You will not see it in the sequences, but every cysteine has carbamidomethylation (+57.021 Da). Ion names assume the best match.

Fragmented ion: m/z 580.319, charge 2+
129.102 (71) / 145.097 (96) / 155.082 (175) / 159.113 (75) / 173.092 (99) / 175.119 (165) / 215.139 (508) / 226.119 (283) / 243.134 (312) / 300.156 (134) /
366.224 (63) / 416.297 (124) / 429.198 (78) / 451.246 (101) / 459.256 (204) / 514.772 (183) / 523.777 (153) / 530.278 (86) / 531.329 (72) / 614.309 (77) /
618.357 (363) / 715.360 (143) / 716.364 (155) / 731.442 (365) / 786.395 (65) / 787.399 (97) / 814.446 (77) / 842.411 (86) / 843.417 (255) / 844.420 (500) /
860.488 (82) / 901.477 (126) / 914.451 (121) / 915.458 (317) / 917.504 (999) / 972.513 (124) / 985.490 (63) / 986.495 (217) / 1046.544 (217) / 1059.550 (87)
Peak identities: y8+ = 917.504, a2+ = 215.139, y6+ = 731.442, y5+ = 618.357, b2+ = 243.134, y9+ = 1046.544, y8++ = 459.256, y9-H2O++ = 514.772, y1+ = 175.119, y9++ = 523.777, b3+ = 300.156, y3+ = 416.297, y7+ = 860.488, b4+ = 429.198, y4+ = 531.329, y6++ = 366.224
First choice: LEGELSDLKR
Reliability: 99%
Not ruled out: none close
Elemental formula: C49H86N14O18
Calculated mass: 1158.6245 Da
Bond coverage: 8 of 9
Neutral mass: 1158.623 Da

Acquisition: Ion dissociation was performed by HCD. No biological sample was used; the peptides were synthesised.